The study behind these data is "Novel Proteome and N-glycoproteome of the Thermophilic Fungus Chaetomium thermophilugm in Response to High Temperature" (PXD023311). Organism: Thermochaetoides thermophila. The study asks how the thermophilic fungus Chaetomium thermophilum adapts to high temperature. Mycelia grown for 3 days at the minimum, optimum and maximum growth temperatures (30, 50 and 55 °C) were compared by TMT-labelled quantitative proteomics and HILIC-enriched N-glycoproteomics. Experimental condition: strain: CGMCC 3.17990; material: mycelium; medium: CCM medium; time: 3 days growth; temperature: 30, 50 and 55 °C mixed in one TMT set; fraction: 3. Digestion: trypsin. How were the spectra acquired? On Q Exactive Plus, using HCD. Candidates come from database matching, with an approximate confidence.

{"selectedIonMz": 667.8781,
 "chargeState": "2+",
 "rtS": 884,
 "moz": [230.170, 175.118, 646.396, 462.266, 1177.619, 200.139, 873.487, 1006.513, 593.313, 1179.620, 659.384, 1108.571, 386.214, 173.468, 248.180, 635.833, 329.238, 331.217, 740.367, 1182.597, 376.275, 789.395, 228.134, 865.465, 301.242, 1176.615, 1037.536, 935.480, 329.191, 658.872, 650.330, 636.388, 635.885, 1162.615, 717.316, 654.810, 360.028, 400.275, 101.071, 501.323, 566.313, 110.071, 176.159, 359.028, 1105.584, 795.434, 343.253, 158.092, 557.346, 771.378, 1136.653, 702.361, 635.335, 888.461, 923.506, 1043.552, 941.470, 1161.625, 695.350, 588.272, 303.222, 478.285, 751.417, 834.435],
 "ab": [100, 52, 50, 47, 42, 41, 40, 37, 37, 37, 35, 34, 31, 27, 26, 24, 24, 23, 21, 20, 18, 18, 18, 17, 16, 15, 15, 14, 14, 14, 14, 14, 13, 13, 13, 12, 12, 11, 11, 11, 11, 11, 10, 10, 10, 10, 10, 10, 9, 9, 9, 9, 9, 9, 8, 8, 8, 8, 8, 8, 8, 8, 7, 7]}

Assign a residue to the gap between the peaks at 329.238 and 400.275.
A residue mass of 71.037, that of alanine (A), matches the observed gap of 71.037.

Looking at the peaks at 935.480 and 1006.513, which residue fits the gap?
The interval measures 71.033 and matches alanine (A), residue mass 71.037.

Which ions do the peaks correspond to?
y1 = 175.12, y4 = 462.27, y8 = 834.44, y9 = 935.48, y10 = 1006.51, b1 = 329.24, b2 = 400.28, b3 = 501.32, b7 = 873.49, y1-NH3 = 158.09, b9-H2O = 1043.55, a1 = 301.24, precursor-H2O^2+ = 658.87, tag ion = 230.17

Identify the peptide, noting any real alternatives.
[+229.1629]-VATGSLDTSVR
Chance of being right: 99%

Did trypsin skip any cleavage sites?
No, none.

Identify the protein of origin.
F-box domain-containing protein (CTHT_0069810, G0SHF2, Chaetomium thermophilum), residues 385 to 395.